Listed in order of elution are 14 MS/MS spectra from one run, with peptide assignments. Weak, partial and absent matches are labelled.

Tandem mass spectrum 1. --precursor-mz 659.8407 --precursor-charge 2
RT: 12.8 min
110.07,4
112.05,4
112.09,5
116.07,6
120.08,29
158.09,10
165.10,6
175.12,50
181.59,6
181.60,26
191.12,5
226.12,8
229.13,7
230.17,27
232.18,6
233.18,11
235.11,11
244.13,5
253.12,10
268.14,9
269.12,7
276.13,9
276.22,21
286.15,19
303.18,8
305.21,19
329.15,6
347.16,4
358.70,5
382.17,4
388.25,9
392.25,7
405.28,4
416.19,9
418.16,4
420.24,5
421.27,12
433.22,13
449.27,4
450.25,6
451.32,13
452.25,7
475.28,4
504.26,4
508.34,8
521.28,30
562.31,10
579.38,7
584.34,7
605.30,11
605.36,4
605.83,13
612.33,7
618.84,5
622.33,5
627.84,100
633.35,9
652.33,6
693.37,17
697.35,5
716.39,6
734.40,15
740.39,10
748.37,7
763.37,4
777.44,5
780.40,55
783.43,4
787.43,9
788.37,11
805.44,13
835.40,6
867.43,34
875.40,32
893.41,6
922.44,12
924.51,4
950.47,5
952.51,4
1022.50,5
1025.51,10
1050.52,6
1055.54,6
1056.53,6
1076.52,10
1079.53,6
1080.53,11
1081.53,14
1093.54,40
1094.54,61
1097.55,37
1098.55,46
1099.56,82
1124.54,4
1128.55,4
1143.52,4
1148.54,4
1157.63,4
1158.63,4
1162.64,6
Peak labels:
- 175.12: y1 +R
- 303.18: y2 +Q
- 450.25: y3 +F
- 521.28: y4 +A
- 622.33: y5 +T
- 693.37: y6 +A
- 780.40: y7 +S
- 867.43: y8 +S
- 452.25: b1 +(+304.21)-M(+15.99)
- 697.35: b4 +SSA
- 158.09: y1-NH3
- 286.15: y2-NH3
- 433.22: y3-NH3
- 504.26: y4-NH3
- 605.30: y5-NH3
- 763.37: y7-NH3
- 475.28: b2-CH4SO
- 562.31: b3-CH4SO
- 633.35: b4-CH4SO
- 734.40: b5-CH4SO
- 805.44: b6-CH4SO
- 952.51: b7-CH4SO
- 627.84: p-CH4SO(2+)
- 226.12: int. ATA-H2O
- 244.13: int. ATA
- 347.16: int. SSAT
- 112.09: imm R-NH3
- 120.08: imm F
- 305.21: whole tag
Candidate: (+304.21)-M(+15.99)SSATAFQR (prob. 99%)
Chemical formula: C49[13C]7H92N14[15N]2O18S; Error: -0.2 ppm; Intensity explained: 39%; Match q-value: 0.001; Organism: Mus musculus; Specificity: one end was not made by the enzyme

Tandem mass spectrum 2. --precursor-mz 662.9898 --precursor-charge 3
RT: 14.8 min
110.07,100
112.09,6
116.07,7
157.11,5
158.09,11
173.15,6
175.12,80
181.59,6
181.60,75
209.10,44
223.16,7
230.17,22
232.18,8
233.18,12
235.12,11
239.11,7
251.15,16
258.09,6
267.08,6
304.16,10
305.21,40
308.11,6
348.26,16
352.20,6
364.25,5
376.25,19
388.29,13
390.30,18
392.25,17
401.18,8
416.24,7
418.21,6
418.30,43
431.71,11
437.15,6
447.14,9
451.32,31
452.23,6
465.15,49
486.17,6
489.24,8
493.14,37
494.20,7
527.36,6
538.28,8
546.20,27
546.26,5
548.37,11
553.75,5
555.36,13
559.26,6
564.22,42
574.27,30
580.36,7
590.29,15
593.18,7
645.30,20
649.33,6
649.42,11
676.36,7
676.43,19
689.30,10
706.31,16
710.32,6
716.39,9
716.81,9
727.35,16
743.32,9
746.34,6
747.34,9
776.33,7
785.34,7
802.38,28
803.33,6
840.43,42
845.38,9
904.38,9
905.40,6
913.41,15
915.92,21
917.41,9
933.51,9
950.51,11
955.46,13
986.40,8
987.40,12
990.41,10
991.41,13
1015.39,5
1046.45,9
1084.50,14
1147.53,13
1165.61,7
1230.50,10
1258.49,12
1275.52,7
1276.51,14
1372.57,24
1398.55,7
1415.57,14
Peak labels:
- 175.12: y1 +R
- 304.16: y2 +E
- 418.21: y3 +N
- 489.24: y4 +A
- 590.29: y5 +T
- 727.35: y6 +H
- 840.43: y7 +I
- 955.46: y8 +D
- 1084.50: y9 +E
- 716.81: y12(2+) +PND(+21.98)
- 785.34: y13(2+) +H
- 418.30: b1 +(+304.21)-L
- 555.36: b2 +H
- 452.23: b5(2+) +PND(+21.98)
- 1147.53: b7 +ED
- 574.27: b7(2+)
- 157.11: y1-H2O
- 158.09: y1-NH3
- 401.18: y3-NH3
- 710.32: y6-NH3
- 1415.57: y12-NH3
- 776.33: y13-H2O(2+)
- 390.30: a1
- 527.36: a2
- 352.20: int. IHT
- 486.17: int. HPND(+21.98)
- 593.18: int. PND(+21.98)ED
- 110.07: imm H
- 112.09: imm R-NH3
- 305.21: whole tag
Candidate: (+304.21)-LHPNDEDIHTANER, carrying a sodium ion in place of a proton (+21.982 Da) at an undetermined site (prob. 90%)
Organism: Mus musculus

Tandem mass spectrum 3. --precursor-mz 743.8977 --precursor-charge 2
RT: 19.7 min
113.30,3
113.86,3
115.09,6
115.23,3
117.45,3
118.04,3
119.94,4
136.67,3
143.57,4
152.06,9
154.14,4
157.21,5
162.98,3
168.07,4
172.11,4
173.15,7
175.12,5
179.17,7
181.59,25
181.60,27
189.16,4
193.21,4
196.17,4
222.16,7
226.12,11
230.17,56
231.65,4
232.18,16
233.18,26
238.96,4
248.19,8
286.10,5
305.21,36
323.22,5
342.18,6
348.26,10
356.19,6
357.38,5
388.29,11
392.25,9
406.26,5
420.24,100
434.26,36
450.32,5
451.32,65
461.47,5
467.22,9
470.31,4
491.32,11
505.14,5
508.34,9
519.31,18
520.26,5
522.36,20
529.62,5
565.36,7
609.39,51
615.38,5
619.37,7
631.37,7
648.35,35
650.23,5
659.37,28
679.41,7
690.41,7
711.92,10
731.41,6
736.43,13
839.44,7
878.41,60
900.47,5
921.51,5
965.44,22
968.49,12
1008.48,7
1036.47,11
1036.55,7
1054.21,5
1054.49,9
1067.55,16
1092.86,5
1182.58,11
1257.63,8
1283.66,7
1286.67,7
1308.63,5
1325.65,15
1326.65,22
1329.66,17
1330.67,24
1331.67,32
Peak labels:
- 451.32: y1 +K(+304.21)
- 522.36: y2 +A
- 609.39: y3 +S
- 839.44: y5 +S(+27.99)D
- 968.49: y6 +E
- 1067.55: y7 +V
- 420.24: b1 +(+304.21)-D
- 519.31: b2 +V
- 648.35: b3 +E
- 878.41: b5 +S(+27.99)D
- 965.44: b6 +S
- 1036.47: b7 +A
- 392.25: a1
- 491.32: a2
- 1008.48: a7
- 305.21: whole tag
Candidate: (+304.21)-DVES(+27.99)DSAK(+304.21) (prob. 85%)
Chemical formula: C50[13C]14H105N11[15N]4O24; Error: +0.0 ppm; Intensity explained: 41%; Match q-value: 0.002; Organism: Mus musculus

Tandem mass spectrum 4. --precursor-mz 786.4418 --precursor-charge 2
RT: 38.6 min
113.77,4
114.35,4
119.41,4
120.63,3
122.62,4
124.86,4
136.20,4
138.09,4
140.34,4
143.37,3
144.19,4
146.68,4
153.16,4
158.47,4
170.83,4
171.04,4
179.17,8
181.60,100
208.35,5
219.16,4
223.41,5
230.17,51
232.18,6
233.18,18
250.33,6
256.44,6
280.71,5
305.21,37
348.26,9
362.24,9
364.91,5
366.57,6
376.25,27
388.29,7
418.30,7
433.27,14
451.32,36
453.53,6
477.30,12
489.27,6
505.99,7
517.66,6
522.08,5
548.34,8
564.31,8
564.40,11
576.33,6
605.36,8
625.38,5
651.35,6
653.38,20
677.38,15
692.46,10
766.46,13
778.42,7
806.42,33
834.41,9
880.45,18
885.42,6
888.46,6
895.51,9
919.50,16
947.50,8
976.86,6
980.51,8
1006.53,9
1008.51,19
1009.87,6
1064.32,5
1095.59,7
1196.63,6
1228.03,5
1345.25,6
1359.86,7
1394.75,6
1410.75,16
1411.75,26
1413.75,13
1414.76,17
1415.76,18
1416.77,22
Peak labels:
- 451.32: y1 +K(+304.21)
- 653.38: y3 +SS(+27.99)
- 766.46: y4 +I
- 895.51: y5 +E
- 1095.59: y7 +AE
- 1196.63: y8 +T
- 376.25: b1 +(+304.21)-A
- 477.30: b2 +T
- 548.34: b3 +A
- 677.38: b4 +E
- 806.42: b5 +E
- 919.50: b6 +I
- 1006.53: b7 +S
- 348.26: a1
- 778.42: a5
- 305.21: whole tag
Candidate: (+304.21)-ATAEEISS(+27.99)K(+304.21) (prob. 55%); or (+304.21)-ATAEEIS(+27.99)SK(+304.21) (prob. 35%)
Same sequence; the site is what is uncertain.
Organism: Mus musculus

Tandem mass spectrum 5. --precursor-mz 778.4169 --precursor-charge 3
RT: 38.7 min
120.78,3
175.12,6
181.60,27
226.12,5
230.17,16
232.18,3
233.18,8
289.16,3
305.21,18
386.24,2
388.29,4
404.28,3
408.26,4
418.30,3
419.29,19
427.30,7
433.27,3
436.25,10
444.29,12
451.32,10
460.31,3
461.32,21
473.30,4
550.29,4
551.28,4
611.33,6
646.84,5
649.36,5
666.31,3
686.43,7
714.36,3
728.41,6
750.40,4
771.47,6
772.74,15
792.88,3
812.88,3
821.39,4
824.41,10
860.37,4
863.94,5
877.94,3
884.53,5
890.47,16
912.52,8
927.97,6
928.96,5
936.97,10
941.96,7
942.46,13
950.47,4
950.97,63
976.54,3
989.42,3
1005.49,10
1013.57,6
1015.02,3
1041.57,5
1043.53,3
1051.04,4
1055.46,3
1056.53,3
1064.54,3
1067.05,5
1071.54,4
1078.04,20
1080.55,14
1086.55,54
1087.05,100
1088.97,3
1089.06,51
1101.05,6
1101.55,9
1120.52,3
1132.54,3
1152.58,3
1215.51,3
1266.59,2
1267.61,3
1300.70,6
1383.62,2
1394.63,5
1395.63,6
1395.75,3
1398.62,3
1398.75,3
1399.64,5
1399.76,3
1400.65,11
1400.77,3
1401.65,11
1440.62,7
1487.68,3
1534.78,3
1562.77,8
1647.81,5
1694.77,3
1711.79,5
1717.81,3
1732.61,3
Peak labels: -
Candidate: unassigned

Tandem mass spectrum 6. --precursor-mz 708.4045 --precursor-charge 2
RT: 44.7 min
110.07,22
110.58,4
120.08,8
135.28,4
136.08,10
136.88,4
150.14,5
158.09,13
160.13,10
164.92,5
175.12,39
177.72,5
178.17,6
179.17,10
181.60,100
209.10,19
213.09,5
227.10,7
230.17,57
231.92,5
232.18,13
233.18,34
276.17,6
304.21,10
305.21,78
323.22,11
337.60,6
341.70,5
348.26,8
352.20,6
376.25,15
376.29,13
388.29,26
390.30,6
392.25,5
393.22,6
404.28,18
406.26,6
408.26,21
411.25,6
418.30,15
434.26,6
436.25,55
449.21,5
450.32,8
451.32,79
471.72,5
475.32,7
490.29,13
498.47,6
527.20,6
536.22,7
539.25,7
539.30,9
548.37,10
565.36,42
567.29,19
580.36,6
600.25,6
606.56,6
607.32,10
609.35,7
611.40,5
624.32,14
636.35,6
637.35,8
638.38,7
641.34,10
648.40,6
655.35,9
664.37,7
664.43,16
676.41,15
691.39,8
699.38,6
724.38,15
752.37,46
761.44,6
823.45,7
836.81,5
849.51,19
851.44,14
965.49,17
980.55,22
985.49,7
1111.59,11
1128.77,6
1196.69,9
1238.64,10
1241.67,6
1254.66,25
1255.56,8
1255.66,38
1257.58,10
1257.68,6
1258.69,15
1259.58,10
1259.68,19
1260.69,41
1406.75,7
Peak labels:
- 451.32: y1 +K(+304.21)
- 565.36: y2 +N
- 664.43: y3 +V
- 849.51: y5 +GQ
- 980.55: y6 +M
- 436.25: b1 +(+304.21)-M
- 567.29: b2 +M
- 624.32: b3 +G
- 752.37: b4 +Q
- 851.44: b5 +V
- 965.49: b6 +N
- 408.26: a1
- 539.30: a2
- 724.38: a4
- 823.45: a5
- 305.21: whole tag
Candidate: (+304.21)-MMGQVNK(+304.21) (prob. 99%)
Chemical formula: C48[13C]14H108N12[15N]4O16S2; Error: +1.6 ppm; Intensity explained: 32%; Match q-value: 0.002; Organism: Mus musculus; Specificity: one end was not made by the enzyme

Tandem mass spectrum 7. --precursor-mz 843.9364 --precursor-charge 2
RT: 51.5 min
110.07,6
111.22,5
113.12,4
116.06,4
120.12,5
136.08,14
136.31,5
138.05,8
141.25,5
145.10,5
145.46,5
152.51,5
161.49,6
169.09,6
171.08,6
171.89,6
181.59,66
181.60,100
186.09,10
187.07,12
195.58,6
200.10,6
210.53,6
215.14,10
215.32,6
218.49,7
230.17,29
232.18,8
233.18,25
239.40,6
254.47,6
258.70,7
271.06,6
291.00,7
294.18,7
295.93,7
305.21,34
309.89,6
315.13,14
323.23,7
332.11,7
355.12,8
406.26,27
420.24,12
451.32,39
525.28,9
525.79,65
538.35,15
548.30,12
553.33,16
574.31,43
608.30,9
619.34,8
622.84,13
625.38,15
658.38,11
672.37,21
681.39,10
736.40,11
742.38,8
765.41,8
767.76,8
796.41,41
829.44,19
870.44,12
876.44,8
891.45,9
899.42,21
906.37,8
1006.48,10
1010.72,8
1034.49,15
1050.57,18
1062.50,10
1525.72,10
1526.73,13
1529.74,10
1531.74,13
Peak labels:
- 451.32: y1 +K(+304.21)
- 538.35: y2 +S
- 625.38: y3 +S
- 891.45: y5 +CY
- 1006.48: y6 +D
- 406.26: b1 +(+304.21)-T
- 553.33: b2 +F
- 681.39: b3 +Q
- 796.41: b4 +D
- 899.42: b5 +C
- 1062.50: b6 +Y
- 1034.49: a6
- 136.08: imm Y
- 305.21: whole tag
Candidate: (+304.21)-TFQDCYSSK(+304.21) (prob. 99%)
Chemical formula: C62[13C]14H117N13[15N]4O23S; Error: +0.1 ppm; Intensity explained: 25%

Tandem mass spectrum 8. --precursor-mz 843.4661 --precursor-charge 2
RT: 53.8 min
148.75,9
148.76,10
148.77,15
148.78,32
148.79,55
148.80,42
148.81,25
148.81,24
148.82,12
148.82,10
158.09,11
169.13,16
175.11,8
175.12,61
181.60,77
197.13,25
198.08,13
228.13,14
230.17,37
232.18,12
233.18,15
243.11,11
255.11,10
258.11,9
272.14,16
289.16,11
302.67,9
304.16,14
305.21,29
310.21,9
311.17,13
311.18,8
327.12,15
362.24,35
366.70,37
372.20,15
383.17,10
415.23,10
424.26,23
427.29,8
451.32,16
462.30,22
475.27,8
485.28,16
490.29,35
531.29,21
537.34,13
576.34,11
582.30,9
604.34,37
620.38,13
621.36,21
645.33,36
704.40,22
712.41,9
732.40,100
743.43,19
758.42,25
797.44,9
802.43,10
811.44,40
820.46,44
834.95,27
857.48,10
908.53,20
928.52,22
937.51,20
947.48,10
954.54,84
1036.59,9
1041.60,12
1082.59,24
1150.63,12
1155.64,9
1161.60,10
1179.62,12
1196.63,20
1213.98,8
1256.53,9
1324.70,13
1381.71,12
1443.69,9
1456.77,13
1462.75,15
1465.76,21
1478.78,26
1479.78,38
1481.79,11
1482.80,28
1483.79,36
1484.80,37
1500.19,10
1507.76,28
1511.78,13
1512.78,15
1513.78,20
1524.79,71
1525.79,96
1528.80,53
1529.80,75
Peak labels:
- 175.12: y1 +R
- 289.16: y2 +N
- 531.29: y4 +IT(+27.99)
- 645.33: y5 +N
- 758.42: y6 +L
- 857.48: y7 +V
- 954.54: y8 +P
- 1082.59: y9 +Q
- 1196.63: y10 +N
- 1324.70: y11 +Q
- 362.24: b1 +(+304.21)-G
- 490.29: b2 +Q
- 604.34: b3 +N
- 732.40: b4 +Q
- 928.52: b6 +PV
- 1041.60: b7 +L
- 1155.64: b8 +N
- 158.09: y1-NH3
- 272.14: y2-NH3
- 937.51: y8-NH3
- 1179.62: y10-NH3
- 811.44: b5-H2O
- 462.30: a2
- 576.34: a3
- 704.40: a4
- 834.95: p-NH3(2+)
- 310.21: int. PVL
- 424.26: int. PVLN
- 537.34: int. PVLNI
- 305.21: whole tag
Candidate: (+304.21)-GQNQPVLNIT(+27.99)NR (prob. 85%)
Chemical formula: C65[13C]7H121N21[15N]2O23; Error: -0.3 ppm; Intensity explained: 35%; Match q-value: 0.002; Organism: Mus musculus

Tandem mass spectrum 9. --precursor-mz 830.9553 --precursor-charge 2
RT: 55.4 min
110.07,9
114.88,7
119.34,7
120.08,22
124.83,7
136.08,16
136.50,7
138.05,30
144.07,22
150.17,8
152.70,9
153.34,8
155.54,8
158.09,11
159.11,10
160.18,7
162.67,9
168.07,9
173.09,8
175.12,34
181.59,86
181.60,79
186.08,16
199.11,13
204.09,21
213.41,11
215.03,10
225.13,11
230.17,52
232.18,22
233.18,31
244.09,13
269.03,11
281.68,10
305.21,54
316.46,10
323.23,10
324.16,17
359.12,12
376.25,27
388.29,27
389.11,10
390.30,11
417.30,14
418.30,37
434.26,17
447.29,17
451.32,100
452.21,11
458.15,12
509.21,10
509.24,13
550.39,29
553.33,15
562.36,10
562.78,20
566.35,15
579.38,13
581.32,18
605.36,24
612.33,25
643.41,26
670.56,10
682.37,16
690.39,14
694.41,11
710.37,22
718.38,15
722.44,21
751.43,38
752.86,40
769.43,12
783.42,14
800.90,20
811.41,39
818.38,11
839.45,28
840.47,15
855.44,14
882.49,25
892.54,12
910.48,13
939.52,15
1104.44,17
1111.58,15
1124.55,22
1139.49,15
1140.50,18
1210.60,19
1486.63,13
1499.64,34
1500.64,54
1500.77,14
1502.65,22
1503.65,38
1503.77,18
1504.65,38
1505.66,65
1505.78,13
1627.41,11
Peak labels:
- 451.32: y1 +K(+304.21)
- 566.35: y2 +D
- 694.41: y3 +Q
- 751.43: y4 +G
- 434.26: b1 +(+304.21)-T(+27.99)
- 581.32: b2 +F
- 710.37: b3 +E
- 811.41: b4 +T
- 910.48: b5 +V
- 1210.60: b8 +GQD
- 553.33: a2
- 682.37: a3
- 783.42: a4
- 882.49: a5
- 120.08: imm F
- 305.21: whole tag
Candidate: (+304.21)-T(+27.99)FETVGQDK(+304.21) (prob. 90%)
Chemical formula: C61[13C]14H119N13[15N]4O24; Error: -0.3 ppm; Intensity explained: 21%; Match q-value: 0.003; Organism: Mus musculus

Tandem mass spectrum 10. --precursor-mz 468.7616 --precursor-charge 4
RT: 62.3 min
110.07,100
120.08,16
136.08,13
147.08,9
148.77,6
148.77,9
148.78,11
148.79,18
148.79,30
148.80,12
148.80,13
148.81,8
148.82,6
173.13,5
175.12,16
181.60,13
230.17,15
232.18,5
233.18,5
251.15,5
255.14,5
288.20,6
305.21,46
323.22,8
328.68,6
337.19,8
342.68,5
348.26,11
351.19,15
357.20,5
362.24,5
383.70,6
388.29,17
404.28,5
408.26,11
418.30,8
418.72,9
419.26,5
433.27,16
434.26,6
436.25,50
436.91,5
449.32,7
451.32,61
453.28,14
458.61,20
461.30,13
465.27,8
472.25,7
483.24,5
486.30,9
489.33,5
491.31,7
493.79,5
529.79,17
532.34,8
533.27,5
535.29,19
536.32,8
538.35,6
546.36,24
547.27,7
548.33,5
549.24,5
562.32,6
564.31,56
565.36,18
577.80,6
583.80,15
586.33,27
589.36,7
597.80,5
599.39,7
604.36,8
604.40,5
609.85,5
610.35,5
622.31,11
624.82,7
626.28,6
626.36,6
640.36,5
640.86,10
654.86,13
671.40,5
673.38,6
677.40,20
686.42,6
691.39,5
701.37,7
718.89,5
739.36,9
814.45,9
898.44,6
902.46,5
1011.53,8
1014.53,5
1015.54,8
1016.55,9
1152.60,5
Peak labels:
- 451.32: y1 +K(+304.21)
- 565.36: y2 +N
- 529.79: y6(2+)
- 586.33: y7(2+) +L
- 654.86: y8(2+) +H
- 436.91: y8(3+)
- 718.89: y9(2+) +Q
- 436.25: b1 +(+304.21)-M
- 564.31: b2 +Q
- 701.37: b3 +H
- 351.19: b3(2+)
- 814.45: b4 +L
- 483.24: b5(2+) +E(+21.98)
- 547.27: b6(2+) +Q
- 597.80: b7(2+) +T
- 548.33: y2-NH3
- 342.68: b3-NH3(2+)
- 408.26: a1
- 536.32: a2
- 673.38: a3
- 110.07: imm H
- 305.21: whole tag
Candidate: (+304.21)-MQHLEQTLNK(+304.21) and a sodium ion in place of a proton (+21.982 Da), position not fixed by the fragments (prob. 90%)

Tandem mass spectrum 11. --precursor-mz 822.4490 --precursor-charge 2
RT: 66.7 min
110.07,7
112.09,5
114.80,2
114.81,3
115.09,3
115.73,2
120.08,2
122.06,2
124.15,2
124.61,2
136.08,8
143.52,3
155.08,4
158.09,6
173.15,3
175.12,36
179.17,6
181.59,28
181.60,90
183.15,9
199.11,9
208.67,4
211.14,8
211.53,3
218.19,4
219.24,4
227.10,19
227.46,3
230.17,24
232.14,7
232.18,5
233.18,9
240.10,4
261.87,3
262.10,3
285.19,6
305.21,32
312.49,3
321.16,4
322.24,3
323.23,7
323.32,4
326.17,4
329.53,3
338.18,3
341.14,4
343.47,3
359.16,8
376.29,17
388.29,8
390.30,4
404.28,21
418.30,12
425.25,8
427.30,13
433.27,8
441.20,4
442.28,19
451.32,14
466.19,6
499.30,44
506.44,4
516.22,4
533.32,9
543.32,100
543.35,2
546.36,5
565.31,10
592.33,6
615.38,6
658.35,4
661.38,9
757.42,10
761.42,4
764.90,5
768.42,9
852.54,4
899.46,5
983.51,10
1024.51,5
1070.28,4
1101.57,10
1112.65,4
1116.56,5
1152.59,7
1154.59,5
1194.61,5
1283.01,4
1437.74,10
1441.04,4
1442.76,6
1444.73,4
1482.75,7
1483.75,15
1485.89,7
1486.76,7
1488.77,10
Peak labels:
- 175.12: y1 +R
- 232.14: y2 +G
- 442.28: y4 +PL
- 543.32: y5 +T
- 658.35: y6 +D
- 757.42: y7 +V
- 983.51: y9 +PE
- 404.28: b1 +(+304.21)-V
- 533.32: b2 +T(+27.99)
- 661.38: b3 +Q
- 1101.57: b7
- 158.09: y1-NH3
- 425.25: y4-NH3
- 376.29: a1
- 326.17: int. PEV
- 441.20: int. PEVD
- 112.09: imm R-NH3
- 305.21: whole tag
Candidate: (+304.21)-VT(+27.99)QPEVDTPLGR (prob. 90%)
Chemical formula: C65[13C]7H119N17[15N]2O24; Error: -1.0 ppm; Intensity explained: 34%; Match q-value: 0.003; Organism: Mus musculus

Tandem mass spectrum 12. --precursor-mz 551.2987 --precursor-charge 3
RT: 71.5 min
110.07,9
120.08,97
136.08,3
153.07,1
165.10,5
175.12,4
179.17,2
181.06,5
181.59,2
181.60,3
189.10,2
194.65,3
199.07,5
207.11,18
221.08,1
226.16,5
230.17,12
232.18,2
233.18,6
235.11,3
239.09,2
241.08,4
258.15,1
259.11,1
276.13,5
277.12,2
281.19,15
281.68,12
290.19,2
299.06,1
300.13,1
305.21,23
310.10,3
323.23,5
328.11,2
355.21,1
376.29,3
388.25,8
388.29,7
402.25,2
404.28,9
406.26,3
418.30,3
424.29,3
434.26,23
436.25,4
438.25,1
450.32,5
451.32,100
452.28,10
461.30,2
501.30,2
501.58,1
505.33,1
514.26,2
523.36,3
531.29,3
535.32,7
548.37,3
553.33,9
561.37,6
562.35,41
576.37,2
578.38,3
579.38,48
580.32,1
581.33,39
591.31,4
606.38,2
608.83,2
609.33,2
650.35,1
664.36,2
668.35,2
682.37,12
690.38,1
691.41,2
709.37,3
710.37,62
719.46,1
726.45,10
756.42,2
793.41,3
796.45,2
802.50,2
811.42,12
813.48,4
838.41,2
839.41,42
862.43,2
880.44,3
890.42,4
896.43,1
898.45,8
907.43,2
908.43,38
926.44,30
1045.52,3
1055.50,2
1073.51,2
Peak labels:
- 451.32: y1 +K(+304.21)
- 226.16: y1(2+)
- 579.38: y2 +Q
- 290.19: y2(2+)
- 726.45: y3 +F
- 406.26: b1 +(+304.21)-T
- 553.33: b2 +F
- 682.37: b3 +E
- 811.42: b4 +E
- 926.44: b5 +S(+27.99)
- 1073.51: b6 +F
- 561.37: y2-H2O
- 562.35: y2-NH3
- 281.68: y2-NH3(2+)
- 355.21: y3-NH3(2+)
- 535.32: b2-H2O
- 664.36: b3-H2O
- 793.41: b4-H2O
- 908.43: b5-H2O
- 1055.50: b6-H2O
- 898.45: a5
- 1045.52: a6
- 259.11: int. FE-H2O
- 276.13: int. FQ
- 277.12: int. FE
- 120.08: imm F
- 305.21: whole tag
Candidate: (+304.21)-TFEES(+27.99)FQK(+304.21) (prob. 50%); or (+304.21)-T(+27.99)FEESFQK(+304.21) (prob. 25%)
Same sequence; the site is what is uncertain.

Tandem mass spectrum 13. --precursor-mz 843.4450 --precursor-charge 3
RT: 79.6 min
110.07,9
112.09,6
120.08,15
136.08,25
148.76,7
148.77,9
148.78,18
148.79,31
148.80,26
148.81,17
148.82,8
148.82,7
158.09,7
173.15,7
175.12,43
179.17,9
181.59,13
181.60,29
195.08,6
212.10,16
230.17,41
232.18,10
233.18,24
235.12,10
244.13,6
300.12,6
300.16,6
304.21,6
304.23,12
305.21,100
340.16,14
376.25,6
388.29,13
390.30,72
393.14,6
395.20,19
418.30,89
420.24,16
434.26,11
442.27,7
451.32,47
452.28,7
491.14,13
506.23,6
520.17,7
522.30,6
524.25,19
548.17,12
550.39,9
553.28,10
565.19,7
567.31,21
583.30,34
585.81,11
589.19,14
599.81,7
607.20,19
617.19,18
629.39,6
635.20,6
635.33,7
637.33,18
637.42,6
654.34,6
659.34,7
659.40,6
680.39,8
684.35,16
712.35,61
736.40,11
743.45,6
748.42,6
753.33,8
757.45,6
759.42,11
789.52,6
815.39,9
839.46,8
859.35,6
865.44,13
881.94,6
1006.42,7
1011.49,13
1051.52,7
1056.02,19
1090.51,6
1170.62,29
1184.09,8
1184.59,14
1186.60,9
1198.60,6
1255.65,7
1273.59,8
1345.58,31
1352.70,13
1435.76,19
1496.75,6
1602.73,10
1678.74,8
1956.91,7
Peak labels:
- 451.32: y1 +K(+304.21)
- 550.39: y2 +V
- 637.42: y3 +S
- 1255.65: y9
- 1352.70: y10 +P
- 1496.75: y12 +GS
- 1056.02: y17(2+)
- 418.30: b1 +(+304.21)-I
- 629.39: b3 +PN
- 757.45: b4 +Q
- 390.30: a1
- 120.08: imm F
- 305.21: whole tag
Candidate: (+304.21)-IPNQFQGSPPAPSDESVK(+304.21) plus a sodium ion in place of a proton (+21.982 Da), site not determined (prob. 90%)
Organism: Mus musculus

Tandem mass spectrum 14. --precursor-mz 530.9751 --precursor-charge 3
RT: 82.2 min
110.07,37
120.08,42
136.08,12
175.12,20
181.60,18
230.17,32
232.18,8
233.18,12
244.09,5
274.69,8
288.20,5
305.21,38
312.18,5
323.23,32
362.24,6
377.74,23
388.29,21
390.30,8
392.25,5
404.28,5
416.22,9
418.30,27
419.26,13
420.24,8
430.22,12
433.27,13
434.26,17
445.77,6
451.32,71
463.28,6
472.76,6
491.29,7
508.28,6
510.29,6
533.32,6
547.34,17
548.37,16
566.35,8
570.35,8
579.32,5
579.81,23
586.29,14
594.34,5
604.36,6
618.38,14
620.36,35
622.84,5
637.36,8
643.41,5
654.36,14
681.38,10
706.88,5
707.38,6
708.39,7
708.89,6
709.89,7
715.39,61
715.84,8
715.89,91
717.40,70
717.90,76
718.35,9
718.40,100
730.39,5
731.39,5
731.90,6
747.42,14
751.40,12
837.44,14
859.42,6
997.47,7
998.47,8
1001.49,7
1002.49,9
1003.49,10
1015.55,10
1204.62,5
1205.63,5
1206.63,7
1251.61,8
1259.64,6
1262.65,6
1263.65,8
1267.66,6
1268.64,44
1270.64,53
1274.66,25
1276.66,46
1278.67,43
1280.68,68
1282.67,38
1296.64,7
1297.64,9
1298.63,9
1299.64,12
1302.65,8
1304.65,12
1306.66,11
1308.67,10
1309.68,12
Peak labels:
- 451.32: y1 +K(+304.21)
- 548.37: y2 +P
- 274.69: y2(2+)
- 419.26: b1 +(+304.21)-N
- 637.36: b3 +FA
- 708.39: b4 +A
- 859.42: b5 +E(+21.98)
- 120.08: imm F
- 305.21: whole tag
Candidate: (+304.21)-NFAAELAPK(+304.21) plus a sodium ion in place of a proton (+21.982 Da), site not determined (prob. 40%)

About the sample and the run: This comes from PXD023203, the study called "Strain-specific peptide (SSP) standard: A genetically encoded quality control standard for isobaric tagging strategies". The sample comes from Mus musculus. For digestion, trypsin was used. Precursors were fragmented using HCD; instrument: Orbitrap Eclipse.